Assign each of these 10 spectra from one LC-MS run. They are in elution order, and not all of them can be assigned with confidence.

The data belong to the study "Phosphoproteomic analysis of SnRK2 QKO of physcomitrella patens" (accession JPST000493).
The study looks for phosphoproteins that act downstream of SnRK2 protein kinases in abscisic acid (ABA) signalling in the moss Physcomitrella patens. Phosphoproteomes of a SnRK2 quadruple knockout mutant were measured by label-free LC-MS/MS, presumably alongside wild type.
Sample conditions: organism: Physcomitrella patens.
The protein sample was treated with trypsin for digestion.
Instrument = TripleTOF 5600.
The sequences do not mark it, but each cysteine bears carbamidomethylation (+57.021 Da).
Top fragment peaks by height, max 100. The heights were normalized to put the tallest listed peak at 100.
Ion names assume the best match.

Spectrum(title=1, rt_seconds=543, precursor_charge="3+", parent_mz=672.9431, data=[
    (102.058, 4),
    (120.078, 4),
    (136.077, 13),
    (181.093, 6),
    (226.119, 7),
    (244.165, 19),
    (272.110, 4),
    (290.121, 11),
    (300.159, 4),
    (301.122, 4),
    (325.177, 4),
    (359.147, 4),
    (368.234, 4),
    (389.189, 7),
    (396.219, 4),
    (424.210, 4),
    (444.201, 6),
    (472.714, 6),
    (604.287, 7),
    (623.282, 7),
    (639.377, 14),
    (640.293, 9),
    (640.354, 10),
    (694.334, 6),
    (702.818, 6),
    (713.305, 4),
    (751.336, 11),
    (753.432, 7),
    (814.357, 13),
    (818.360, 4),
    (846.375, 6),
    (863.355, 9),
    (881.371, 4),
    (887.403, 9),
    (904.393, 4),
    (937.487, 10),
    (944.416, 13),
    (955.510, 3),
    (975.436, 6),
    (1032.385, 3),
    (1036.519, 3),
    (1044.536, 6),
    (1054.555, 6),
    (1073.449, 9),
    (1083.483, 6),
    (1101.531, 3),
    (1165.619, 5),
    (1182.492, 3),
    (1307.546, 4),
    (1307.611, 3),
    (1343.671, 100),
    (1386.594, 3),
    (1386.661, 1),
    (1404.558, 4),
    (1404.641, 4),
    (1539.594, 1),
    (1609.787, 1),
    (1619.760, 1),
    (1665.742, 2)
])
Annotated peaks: imm Y 136.08; y15-H3PO4++ 814.36; y8 944.42; y13++ 751.34; y7 887.40; y9 1073.45; parent-H3PO4+++ 640.29; y15++ 863.36; y4 604.29; b8-H3PO4 846.38; y7++ 444.20; y8++ 472.71; y12++ 702.82; b9-H3PO4 975.44; y12 1404.64; imm F 120.08; y11 1307.55; y12-H2O 1386.59
Peptide: YQGS(ph)PPSFEGPGEYHER
Match confidence: 0.99
PTMs: phosphorylation on S4
Cleavages seen: 8 of 16
Residues the ladder does not order: Y1-Q2, G3-S4, S7-F8, P11-E13, Y14-R17

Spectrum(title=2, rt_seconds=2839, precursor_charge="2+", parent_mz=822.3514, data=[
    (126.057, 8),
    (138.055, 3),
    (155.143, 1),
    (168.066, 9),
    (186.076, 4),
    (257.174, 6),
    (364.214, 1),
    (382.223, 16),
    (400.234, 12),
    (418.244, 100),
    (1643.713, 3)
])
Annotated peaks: -
Peptide: SNSVHES(ph)TENLYAL
Match confidence: 0.20
Other possibilities: SNS(ph)VHESTENLYAL (confidence 0.15); S(ph)NSVHESTENLYAL (confidence 0.15); SNSVHEST(ph)ENLYAL (confidence 0.10)
The site of the modification is ambiguous.

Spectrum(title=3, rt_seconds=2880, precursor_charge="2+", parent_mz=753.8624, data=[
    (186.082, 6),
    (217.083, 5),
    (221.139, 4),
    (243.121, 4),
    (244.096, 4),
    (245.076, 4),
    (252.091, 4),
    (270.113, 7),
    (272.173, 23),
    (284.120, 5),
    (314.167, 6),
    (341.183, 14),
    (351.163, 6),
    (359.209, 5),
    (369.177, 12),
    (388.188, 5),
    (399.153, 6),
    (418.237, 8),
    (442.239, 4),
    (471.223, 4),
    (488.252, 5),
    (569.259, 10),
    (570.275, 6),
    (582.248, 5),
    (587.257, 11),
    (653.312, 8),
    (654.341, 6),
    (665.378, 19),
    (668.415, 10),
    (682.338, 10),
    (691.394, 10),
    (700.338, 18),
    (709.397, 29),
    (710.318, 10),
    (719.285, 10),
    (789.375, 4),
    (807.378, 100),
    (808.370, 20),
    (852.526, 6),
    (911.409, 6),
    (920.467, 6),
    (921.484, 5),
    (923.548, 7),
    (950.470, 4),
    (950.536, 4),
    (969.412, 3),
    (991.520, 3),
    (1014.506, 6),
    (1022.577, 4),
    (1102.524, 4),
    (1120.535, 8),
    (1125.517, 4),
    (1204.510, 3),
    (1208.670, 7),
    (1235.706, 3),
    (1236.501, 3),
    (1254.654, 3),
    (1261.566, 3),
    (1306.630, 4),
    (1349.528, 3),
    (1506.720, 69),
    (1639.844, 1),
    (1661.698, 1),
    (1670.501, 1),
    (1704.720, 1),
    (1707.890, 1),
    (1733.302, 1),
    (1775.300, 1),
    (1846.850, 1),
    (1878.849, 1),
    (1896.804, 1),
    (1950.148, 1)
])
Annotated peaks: y7 807.38; parent 1506.72; y7-H3PO4 709.40; y2 272.17; b7 700.34; b4-H2O 369.18; b6 587.26; b7-H2O 682.34; y6 710.32; b6-H2O 569.26; y10 1120.54; y5 653.31; y12-H3PO4 1208.67; b3-H2O 270.11; y8 920.47; y7-H2O 789.38; y10-H2O 1102.52; y4-H3PO4 442.24; y12 1306.63; y10-H3PO4 1022.58
Peptide: EASVEAIPGLTS(ph)PR
Match confidence: 0.60
Other possibilities: EASVEAIPGLT(ph)SPR (confidence 0.40)
The site of the modification is ambiguous.

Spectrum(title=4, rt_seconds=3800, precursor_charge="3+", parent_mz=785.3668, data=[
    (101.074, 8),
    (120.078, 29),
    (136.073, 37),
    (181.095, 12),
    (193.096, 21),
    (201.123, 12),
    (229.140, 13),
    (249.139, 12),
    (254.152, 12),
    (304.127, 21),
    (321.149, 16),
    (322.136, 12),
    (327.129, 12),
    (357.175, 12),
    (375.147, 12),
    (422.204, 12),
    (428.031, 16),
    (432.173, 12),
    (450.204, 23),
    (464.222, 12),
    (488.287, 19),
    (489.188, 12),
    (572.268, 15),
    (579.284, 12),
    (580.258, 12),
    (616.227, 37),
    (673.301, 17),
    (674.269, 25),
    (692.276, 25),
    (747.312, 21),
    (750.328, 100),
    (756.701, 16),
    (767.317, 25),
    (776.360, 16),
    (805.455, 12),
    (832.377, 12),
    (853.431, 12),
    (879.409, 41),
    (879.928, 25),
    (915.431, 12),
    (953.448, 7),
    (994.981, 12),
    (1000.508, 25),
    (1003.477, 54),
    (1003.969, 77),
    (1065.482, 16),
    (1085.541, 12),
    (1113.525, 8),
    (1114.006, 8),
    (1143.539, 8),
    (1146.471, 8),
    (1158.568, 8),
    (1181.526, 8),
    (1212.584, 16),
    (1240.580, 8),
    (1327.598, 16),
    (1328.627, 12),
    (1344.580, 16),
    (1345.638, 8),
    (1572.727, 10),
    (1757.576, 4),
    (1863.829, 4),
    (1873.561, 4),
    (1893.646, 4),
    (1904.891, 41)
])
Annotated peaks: y17++ 1003.48; y15++ 879.41; y16 1904.89; imm Y 136.07; imm F 120.08; y8 1000.51; b5 450.20; y4 488.29; y11-NH3 1327.60; a5 422.20; y7 853.43; y17-NH3++ 994.98; y13 1572.73; y19++ 1113.53; y10-NH3 1240.58
Peptide: GAGYTFGQDISEQFNHNNNLK
Match confidence: 0.90
PTMs: none
Cleavages seen: 8 of 20
Residues the ladder does not order: G1-A2, G3-Y4, G7-Q8, D9-Q13, N15-N17, N18-K21

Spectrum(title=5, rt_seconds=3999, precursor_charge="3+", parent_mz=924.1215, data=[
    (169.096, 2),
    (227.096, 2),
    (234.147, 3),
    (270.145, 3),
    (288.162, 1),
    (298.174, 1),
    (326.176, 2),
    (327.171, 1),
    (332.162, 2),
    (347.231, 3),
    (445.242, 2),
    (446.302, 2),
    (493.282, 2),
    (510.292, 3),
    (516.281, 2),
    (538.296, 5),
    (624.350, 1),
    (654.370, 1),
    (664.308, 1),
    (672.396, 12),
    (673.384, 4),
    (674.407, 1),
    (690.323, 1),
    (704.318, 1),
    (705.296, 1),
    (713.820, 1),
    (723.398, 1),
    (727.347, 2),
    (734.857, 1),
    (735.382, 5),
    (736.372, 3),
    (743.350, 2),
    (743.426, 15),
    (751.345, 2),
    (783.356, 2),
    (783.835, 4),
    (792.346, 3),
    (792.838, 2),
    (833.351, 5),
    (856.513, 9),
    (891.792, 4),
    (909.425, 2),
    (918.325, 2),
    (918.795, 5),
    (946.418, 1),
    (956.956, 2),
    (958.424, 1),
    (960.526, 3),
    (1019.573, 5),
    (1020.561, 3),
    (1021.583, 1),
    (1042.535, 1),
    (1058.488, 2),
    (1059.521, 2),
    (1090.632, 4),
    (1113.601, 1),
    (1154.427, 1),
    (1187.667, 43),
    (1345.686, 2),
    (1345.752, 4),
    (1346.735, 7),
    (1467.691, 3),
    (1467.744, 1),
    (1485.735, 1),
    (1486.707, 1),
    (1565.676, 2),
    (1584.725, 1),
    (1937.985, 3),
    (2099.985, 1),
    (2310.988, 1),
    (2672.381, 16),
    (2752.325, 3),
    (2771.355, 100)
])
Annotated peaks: y11 1187.67; y7 743.43; y6 672.40; y8 856.51; b7-H3PO4 735.38; b7 833.35; b5 538.30; y9 1019.57; y13++ 673.38; b14-NH3++ 783.84; y13 1345.75; y10 1090.63; y18 1937.99; b3-H2O 270.15; b14++ 792.35; y9++ 510.29; y2 234.15; b9-H3PO4 960.53; y3 347.23; b14-H2O++ 783.36; int. PAY 332.16; y4 446.30; int. PA 169.10; b14-H3PO4++ 743.35; int. PAYIA 516.28; b14-H2O 1565.68; int. PAYI 445.24; b9 1058.49; b12-H2O++ 704.32; b14-H3PO4 1485.74; b6 705.30; y6-H2O 654.37
Peptide: SSLLHS(ph)QPKS(ph)TVGTPAYIAPEVLSK
Match confidence: 0.30
Other possibilities: SSLLHS(ph)QPKST(ph)VGTPAYIAPEVLSK (confidence 0.25); S(ph)SLLHSQPKS(ph)TVGTPAYIAPEVLSK (confidence 0.15); S(ph)SLLHSQPKST(ph)VGTPAYIAPEVLSK (confidence 0.10)
The site of the modification is ambiguous.

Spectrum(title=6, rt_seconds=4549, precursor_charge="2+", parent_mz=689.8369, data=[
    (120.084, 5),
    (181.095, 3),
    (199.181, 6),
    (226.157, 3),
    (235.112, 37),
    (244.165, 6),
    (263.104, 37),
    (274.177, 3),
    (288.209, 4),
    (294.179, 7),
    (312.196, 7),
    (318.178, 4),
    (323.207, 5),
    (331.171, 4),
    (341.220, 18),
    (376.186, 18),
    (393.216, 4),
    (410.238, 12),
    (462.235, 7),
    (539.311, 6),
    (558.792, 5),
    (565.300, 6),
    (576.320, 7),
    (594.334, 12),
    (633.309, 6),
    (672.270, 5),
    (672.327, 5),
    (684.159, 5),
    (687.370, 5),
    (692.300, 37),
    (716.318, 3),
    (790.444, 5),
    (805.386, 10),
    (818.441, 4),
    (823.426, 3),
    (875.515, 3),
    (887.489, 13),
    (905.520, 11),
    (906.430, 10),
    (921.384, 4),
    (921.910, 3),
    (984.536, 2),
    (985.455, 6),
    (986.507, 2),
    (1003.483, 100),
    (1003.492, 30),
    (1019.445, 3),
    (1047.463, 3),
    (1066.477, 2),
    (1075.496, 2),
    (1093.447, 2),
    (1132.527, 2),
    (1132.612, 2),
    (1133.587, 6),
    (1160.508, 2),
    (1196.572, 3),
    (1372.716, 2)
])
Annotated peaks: y9 1003.48; b2 263.10; y6 692.30; b3 376.19; y3 341.22; y4-H3PO4 410.24; y7 805.39; y8 906.43; y2 244.17; y3-H2O 323.21; y10++ 558.79; b6 687.37
Peptide: DFIPTLPSS(ph)PPK
Match confidence: 0.95
PTMs: phosphorylation on S9
Cleavages seen: 7 of 11
Residues the ladder does not order: D1-F2, P7-S9, P11-K12

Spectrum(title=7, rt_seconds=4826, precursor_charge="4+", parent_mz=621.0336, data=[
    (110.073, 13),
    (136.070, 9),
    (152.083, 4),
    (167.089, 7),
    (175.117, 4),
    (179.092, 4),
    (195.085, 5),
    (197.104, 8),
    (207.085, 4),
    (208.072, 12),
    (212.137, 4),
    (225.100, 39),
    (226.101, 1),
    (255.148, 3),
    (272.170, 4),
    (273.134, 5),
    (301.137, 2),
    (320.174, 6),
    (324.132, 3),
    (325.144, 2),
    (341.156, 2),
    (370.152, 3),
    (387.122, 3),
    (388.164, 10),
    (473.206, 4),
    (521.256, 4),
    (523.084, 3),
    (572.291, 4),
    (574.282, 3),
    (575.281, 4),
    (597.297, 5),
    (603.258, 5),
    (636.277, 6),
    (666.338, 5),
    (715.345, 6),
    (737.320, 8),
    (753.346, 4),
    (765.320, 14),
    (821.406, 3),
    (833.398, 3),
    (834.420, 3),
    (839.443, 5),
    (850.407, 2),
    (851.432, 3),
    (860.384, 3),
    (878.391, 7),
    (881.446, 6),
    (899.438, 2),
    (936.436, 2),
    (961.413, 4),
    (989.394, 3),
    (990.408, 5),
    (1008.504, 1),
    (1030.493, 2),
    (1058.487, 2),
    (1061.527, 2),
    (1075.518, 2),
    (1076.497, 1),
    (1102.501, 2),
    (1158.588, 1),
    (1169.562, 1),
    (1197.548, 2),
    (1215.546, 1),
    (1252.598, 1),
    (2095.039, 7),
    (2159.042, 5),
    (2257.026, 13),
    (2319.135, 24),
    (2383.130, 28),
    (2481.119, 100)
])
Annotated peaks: parent 2481.12; b2 225.10; imm H 110.07; y18 2257.03; b3 388.16; a2 197.10; b18+++ 737.32; b15-H3PO4++ 878.39; y8-H3PO4 881.45; y18-H3PO4 2159.04; y8-H2O 961.41; b2-H2O 207.09; y2 272.17; y1 175.12; b8 989.39; y14-NH3++ 860.38; y2-NH3 255.15; b3-H2O 370.15; b9 1102.50; y19++ 1197.55; b2 iso1 226.10
Peptide: SHYSNRDELPM(ox)RPSS(ph)AERPR
Match confidence: 0.50
Other possibilities: SHYSNRDELPM(ox)RPS(ph)SAERPR (confidence 0.40)
The site of the modification is ambiguous.

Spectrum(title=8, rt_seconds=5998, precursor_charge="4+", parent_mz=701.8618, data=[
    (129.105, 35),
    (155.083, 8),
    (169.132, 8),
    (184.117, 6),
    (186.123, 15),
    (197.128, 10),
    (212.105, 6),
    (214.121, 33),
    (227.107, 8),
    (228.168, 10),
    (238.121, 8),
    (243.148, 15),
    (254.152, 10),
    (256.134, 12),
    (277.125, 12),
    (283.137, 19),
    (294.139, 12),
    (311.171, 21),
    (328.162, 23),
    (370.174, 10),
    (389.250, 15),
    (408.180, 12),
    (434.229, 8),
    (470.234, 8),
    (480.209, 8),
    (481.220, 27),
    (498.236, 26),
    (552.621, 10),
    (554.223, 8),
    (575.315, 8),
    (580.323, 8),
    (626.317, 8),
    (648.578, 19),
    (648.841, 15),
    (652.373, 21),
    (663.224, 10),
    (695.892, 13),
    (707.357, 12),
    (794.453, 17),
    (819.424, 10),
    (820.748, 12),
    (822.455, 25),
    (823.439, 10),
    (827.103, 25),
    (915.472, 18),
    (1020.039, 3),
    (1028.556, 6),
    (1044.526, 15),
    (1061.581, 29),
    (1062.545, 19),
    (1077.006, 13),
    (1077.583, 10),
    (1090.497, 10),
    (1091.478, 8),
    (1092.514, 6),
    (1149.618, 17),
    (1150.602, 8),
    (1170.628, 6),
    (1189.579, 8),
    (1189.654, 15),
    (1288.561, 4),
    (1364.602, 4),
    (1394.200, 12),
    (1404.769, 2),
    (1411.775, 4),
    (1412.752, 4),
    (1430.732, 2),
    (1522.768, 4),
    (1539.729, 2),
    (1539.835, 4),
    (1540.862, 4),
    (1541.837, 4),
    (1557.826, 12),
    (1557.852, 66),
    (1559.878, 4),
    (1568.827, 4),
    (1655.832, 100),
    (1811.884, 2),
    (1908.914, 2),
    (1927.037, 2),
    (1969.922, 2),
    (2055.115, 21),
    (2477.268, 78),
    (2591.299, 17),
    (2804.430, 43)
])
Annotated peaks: y16 1655.83; y24 2477.27; y16-H3PO4 1557.85; parent 2804.43; b3 214.12; y11-H3PO4 1061.58; b4 328.16; int. VNP 311.17; b7 652.37; b12 1149.62; y25 2591.30; a3 186.12; y4 389.25; y12-H3PO4 1189.65; int. PGTN 370.17; y16+++ 552.62; y16-H2O++ 819.42; b17++ 823.44; b12++ 575.32; b22-H3PO4++ 1028.56
Peptide: GGVNPVKPGTNQPGTLQGGGT(ph)RYVGGKK
Match confidence: 0.85
PTMs: phosphorylation on T21
Cleavages seen: 6 of 27
Residues the ladder does not order: G1-V3, P5-K7, P8-Q12, P13-Q17, G18-V24, G25-K28

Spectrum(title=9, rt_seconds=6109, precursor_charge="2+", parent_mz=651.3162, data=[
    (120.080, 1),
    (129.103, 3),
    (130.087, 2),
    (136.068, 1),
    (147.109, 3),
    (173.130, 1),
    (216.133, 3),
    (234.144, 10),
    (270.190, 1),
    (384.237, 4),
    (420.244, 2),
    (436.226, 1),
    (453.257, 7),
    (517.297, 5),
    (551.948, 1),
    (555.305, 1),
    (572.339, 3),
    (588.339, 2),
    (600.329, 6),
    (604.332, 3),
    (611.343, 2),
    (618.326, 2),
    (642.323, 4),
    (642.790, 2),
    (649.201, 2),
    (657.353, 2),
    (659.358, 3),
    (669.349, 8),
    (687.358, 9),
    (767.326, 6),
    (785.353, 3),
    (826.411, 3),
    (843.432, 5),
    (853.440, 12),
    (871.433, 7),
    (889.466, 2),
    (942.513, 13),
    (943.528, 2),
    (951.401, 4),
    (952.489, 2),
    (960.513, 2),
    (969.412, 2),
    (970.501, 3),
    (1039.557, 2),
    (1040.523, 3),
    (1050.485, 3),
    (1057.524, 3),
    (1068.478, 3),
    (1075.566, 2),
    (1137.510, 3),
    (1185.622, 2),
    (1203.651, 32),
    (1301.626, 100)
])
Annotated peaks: parent 1301.63; y2 234.14; b6-H3PO4 687.36; b8-H3PO4 871.43; b4-H3PO4 453.26; b5-H3PO4 600.33; b6-H2O 767.33; y5 517.30; parent-H2O++ 642.32; b8-H2O 951.40; b3 384.24; b10-H3PO4 1057.52; y1-H2O 129.10; y2-H2O 216.13; b9 1068.48; b9-H3PO4 970.50; b9-H2O 1050.49; b10-H2O 1137.51; y6 604.33; b8 969.41; y1-NH3 130.09; parent-NH3++ 642.79; y4 420.24; b8-H3PO4++ 436.23; imm F 120.08; b2 270.19
Peptide: RLNS(ph)FSPSVSK
Match confidence: 0.90
Other possibilities: RLNSFS(ph)PSVSK (confidence 0.05)
The site of the modification is ambiguous.
PTMs: phosphorylation on S4
Cleavages seen: 7 of 10
Residues the ladder does not order: R1-L2, S4-F5, S10-K11

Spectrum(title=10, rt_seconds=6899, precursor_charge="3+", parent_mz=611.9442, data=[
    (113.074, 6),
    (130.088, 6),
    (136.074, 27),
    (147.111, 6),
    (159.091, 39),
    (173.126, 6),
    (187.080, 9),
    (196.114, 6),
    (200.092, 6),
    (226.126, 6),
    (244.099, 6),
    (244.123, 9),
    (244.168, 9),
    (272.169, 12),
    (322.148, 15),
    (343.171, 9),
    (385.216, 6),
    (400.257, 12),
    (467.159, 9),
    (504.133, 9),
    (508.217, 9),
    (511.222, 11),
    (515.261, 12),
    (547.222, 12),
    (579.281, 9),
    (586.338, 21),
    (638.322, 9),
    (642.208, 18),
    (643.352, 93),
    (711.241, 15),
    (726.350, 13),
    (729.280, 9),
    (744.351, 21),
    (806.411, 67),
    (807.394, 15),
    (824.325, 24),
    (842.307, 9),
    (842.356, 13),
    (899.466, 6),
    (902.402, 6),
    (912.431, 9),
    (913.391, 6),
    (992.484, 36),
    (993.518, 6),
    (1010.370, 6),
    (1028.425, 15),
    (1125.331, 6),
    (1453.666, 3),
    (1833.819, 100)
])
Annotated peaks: parent 1833.82; y6 643.35; y7 806.41; imm W 159.09; y8 992.48; imm Y 136.07; b8-H2O 824.33; b8-H3PO4 744.35; y5 586.34; b6 642.21; b7-H2O 711.24; b9 1028.43; y13++ 726.35; y2 244.17; int. ADR 343.17; parent-H3PO4+++ 579.28; y1-NH3 130.09; y1 147.11
Peptide: KS(ph)SGSDSIWYGADRPK
Match confidence: 0.70
Other possibilities: KSS(ph)GSDSIWYGADRPK (confidence 0.30)
The site of the modification is ambiguous.